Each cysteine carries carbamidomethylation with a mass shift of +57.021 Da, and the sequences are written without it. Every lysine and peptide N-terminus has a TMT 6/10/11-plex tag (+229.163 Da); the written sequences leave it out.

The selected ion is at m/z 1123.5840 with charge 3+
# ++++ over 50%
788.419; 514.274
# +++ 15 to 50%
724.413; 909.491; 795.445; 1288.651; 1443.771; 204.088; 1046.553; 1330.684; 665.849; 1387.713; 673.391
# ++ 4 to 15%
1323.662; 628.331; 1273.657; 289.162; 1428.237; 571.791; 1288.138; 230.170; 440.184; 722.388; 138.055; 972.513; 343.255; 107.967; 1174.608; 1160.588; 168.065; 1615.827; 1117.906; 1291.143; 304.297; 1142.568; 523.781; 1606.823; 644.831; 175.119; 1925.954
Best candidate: ICGLDPSSTLGIYFEVVNQHNAPIPQGGR
Certainty: 99%
Lower-ranked matches: none found
Modified residues: only the fixed ones
Molecular formula: C146[13C]4H235N40[15N]O45S
Theoretical neutral mass: 3367.7186 Da
Error: +3.4 ppm
Intensity explained: 81%
Cleavages seen: 20 of 28
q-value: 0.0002
Source protein: Protein transport protein SEC23 (Sec23b, A0A8I5ZKS5)
Protein positions: 450-478
Measured neutral mass: 3367.730 Da
Annotated peaks:
y1 175.119
y3 289.162
y5 514.274
y7 724.413
y8 795.445
y9 909.491
y10 1046.553
y10++ 523.781
y11 1174.608
y12 1288.651
y12++ 644.831
y13 1387.713
y15 1615.827
y17 1925.954
y24++ 1291.143
b1 343.255
b4 673.391
b5 788.419
b7 972.513
b9 1160.588
b10 1273.657
b11 1330.684
b12 1443.771
b13 1606.823
b24++ 1428.237
b9-H2O 1142.568
prec-NH3+++ 1117.906
int(YFE) 440.184
intact tag 230.170

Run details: The material is from Rattus norvegicus. Sample conditions: material: adenohypophysis; multiplexed conditions: negative control and GnRH (gonadorelin) treated. The digest was prepared with trypsin. How were the spectra acquired? On Q Exactive HF, using HCD.